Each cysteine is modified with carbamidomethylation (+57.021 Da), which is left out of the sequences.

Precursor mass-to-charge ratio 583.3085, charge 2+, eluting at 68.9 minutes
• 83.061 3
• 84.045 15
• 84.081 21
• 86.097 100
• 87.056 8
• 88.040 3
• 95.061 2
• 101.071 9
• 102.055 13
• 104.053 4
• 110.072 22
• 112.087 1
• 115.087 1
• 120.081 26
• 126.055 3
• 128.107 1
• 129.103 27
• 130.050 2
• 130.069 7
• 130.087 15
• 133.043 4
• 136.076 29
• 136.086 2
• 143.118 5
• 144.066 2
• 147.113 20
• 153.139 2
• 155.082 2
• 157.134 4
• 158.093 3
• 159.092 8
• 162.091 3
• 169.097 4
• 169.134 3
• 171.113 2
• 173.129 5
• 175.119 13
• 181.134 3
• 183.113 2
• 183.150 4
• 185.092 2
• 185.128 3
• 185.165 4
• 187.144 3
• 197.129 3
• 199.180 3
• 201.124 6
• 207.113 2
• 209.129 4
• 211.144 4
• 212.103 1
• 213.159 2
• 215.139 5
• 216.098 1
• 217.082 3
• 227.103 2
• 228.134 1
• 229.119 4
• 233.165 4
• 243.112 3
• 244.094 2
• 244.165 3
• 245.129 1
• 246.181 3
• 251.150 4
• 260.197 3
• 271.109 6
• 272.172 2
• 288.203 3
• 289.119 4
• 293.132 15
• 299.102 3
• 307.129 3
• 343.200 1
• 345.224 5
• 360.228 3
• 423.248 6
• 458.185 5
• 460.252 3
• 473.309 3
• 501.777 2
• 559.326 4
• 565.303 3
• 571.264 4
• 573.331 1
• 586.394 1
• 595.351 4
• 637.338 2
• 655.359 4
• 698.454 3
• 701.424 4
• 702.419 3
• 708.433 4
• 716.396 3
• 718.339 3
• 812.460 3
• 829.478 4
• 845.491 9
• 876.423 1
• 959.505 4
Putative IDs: {"(+26.02)-YMHLFSTIK": "80%"}
Fragment ions: 86.097 imm(L/I) | 136.076 imm(Y) | 129.103 y1-H2O+ | 120.081 imm(F) | 110.072 imm(H) | 84.081 imm(K-NH3) | 147.113 y1+ | 130.087 y1-NH3+ | 293.132 a2+ | 845.491 y7+ | 423.248 y7++ | 458.185 b3+ | 215.139 internal TI | 708.433 y6+ | 595.351 y5+ | 959.505 y8-NH3+ | 104.053 imm(M) | 571.264 b4+ | 251.150 internal HL | 162.091 a1+ | 197.129 internal TI-H2O | 718.339 b5+ | 260.197 y2+ | 187.144 internal TI-CO

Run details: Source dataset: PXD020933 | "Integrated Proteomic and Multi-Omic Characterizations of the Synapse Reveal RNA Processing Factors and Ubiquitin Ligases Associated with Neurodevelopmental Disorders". The study's record names Homo sapiens and Mus musculus. The sample: strain: hiPSC-derived induced neurons; material: induced neurons; time: 3 weeks; extract: postsynaptic density fraction. Digest: trypsin. For these measurements the instrument was Q Exactive and fragmentation was done by HCD.